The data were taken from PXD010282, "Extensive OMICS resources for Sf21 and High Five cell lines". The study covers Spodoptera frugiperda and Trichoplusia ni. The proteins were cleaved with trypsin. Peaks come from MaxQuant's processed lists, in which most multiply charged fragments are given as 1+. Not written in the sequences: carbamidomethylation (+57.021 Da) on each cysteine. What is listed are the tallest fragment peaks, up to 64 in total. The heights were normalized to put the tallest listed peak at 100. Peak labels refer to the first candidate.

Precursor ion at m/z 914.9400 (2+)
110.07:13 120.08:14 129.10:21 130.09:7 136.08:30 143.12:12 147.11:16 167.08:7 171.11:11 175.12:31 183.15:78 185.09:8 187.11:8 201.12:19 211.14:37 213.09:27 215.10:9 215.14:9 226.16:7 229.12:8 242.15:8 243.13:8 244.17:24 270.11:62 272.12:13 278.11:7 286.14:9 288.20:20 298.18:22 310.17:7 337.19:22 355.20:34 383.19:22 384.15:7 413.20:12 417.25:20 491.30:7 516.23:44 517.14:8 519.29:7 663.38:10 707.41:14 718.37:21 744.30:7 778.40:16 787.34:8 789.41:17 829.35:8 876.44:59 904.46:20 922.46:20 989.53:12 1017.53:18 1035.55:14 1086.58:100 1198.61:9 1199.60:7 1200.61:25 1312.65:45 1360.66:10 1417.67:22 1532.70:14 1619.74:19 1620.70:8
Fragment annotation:
y(1) +R 175.12
y(2) +L 288.20
y(3) +E 417.25
y(6) +SVD 718.37
y(7) +A 789.41
y(8) +S 876.44
y(9) +I 989.53
y(10) +P 1086.58
y(11) +N 1200.61
y(12) +C 1360.66
y(13) +G 1417.67
b(2) +PI 211.14
b(3) +S 298.18
a(2) 183.15
Peptide candidates:
#1 PISNGCNPISASVDELR: high, 90%
PTMs: only the fixed ones | Chemical formula: C75H125N23O28S | Calculated mass: 1827.8785 Da | Precursor neutral mass: 1827.865 Da